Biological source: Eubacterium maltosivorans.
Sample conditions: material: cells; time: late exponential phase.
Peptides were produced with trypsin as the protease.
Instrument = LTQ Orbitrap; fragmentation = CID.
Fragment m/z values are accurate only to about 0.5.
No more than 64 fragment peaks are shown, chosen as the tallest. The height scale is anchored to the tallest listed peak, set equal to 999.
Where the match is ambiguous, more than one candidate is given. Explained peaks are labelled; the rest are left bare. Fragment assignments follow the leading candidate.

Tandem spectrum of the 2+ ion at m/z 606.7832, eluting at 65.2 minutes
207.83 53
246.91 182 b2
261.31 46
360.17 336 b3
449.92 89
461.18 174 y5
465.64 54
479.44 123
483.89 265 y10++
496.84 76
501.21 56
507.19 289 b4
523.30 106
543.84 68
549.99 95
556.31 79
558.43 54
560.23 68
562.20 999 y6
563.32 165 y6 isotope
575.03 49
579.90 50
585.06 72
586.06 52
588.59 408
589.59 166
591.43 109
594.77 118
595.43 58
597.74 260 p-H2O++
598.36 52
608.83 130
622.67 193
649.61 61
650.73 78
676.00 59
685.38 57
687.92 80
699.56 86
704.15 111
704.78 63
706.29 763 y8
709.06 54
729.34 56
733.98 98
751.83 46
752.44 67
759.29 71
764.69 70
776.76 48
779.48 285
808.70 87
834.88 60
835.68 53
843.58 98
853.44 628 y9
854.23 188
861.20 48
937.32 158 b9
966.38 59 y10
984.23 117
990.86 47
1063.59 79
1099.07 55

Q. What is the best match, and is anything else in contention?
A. MDLFGSTGKADA
Confidence: 99%